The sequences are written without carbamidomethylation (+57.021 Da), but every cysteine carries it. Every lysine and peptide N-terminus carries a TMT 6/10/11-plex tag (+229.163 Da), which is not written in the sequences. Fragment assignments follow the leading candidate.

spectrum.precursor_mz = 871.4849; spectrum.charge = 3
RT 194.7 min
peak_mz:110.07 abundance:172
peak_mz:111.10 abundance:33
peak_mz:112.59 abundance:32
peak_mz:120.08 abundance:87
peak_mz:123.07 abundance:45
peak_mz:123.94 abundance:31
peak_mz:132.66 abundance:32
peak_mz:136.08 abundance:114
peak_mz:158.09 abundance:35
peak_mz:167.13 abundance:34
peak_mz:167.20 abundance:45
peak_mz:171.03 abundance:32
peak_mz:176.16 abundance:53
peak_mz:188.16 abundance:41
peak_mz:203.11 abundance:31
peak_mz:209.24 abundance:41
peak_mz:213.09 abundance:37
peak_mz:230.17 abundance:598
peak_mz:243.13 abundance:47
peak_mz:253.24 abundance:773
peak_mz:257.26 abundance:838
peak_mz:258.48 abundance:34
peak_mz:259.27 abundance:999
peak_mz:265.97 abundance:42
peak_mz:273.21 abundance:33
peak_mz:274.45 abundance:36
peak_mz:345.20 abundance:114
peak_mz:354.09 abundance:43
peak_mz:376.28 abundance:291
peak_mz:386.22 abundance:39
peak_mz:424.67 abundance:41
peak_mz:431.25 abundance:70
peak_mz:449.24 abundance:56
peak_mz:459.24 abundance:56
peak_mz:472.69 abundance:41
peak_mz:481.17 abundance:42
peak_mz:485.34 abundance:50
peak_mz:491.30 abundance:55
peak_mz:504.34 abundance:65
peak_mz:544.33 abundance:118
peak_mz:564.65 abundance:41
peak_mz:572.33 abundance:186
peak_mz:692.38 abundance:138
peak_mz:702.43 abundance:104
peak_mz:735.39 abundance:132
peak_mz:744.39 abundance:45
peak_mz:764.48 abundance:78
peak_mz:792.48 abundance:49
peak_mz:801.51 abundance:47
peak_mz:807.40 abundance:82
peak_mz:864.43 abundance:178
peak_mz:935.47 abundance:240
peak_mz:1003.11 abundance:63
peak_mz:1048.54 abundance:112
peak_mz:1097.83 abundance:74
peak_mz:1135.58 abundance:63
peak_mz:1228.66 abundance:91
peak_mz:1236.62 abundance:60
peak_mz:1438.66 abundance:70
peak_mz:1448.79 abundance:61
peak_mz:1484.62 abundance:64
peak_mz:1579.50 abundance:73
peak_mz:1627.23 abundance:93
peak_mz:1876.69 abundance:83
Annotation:
ion	m/z
y(1)	376.28
y(2)	491.30
y(4)	692.38
y(5)	807.40
b(1)	345.20
b(2)	459.24
b(3)	572.33
b(4)	735.39
b(5)	864.43
b(6)	935.47
b(7)	1048.54
b(8)	1135.58
b(9)	1236.62
b(11)	1448.79
a(2)	431.25
a(3)	544.33
immonium Y	136.08
whole tag	230.17
Proposed peptides:
1. DNLYEAISTVLKDSNDK (0.99)
PTMs: only the fixed ones
Chemical formula: C106[13C]12H193N24[15N]3O38
Monoisotopic mass: 2611.4313 Da
Mass error: +0.6 ppm
Explained intensity: 35%
Backbone bonds with an ion: 14 of 16
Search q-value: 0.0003
Source protein: Large ribosomal subunit protein uL1 (MGAL_10B054213, A0A8B6CGB4)
Position in protein: 178-194
Protein's organism: Mytilus galloprovincialis

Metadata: Species of origin: Mytilus galloprovincialis. Sample conditions: run type: fraction series; material: gills; mixed conditions: control, solvent control (acetone) and TDCPP 10 µg/L at 7 and 28 days; extract: high pH reversed-phase peptide fraction; fraction: fraction 5. Enzyme: trypsin. These spectra were measured on LTQ Orbitrap Elite.